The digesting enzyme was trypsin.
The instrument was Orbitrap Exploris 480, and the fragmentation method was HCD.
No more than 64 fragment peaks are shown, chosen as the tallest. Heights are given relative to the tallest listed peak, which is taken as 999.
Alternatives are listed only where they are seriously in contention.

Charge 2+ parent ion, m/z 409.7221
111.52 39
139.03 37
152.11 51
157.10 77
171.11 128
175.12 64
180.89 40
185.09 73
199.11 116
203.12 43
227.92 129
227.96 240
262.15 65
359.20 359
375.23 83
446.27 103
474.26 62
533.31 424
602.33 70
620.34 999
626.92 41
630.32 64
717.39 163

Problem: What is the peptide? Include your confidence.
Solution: TPSSALSR
Confidence: 0.99

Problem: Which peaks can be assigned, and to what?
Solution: 157.10 PS-CO internal, 171.11 a2, 175.12 y1, 185.09 PS internal, 199.11 b2, 262.15 y2, 359.20 y7(2+), 375.23 y3, 446.27 y4, 533.31 y5, 602.33 y6-H2O, 620.34 y6, 717.39 y7

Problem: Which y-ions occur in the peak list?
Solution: y1, y2, y3, y4, y5, y6 and y7.

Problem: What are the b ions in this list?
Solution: b2.